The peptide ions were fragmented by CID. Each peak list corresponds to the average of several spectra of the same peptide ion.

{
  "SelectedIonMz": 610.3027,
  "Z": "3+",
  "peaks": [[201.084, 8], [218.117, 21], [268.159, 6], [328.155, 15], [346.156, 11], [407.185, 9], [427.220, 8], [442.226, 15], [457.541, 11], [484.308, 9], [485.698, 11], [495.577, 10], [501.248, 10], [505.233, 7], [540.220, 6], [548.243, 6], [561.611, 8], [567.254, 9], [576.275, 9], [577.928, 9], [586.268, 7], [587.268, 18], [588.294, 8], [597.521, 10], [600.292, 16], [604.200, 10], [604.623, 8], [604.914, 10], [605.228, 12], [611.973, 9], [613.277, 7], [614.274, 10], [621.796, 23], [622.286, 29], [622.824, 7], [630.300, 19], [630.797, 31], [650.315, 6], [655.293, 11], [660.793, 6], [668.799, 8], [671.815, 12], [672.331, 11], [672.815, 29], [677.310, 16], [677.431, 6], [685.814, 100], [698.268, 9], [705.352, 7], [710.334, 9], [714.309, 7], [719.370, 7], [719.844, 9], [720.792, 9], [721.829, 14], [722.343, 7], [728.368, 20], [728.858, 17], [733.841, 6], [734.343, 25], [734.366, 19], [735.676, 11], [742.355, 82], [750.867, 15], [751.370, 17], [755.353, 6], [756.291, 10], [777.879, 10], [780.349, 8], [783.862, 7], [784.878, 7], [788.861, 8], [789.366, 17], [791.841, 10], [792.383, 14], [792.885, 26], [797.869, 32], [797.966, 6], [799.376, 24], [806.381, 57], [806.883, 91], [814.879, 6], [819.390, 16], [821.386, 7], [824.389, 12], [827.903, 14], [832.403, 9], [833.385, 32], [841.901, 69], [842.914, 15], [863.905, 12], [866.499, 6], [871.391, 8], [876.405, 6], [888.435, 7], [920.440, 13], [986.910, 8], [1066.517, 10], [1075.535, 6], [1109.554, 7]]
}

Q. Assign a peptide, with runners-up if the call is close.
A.
- KFNDLSTNHNAQLQAQ - 99%

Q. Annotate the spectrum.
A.
218.117  y2
346.156  y3
505.233  b4
705.352  b6
806.381  b7
920.440  b8
586.268  b10 2+
621.796  b11 2+
685.814  b12 2+
742.355  b13 2+
841.901  b15 2+
201.084  y2-NH3
328.155  y3-H2O
442.226  y4-NH3
755.353  y7-NH3
600.292  b5-H2O
789.366  b7-NH3
613.277  b11-NH3 2+
677.310  b12-NH3 2+
733.841  b13-NH3 2+
797.869  b14-NH3 2+
833.385  b15-NH3 2+
604.623  parent-NH3 3+
427.220  NAQL internal

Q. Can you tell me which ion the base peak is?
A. The identity of the m/z 685.814 peak is b12 2+: the first 12 residues (KFNDLSTNHNAQ), charge 2+.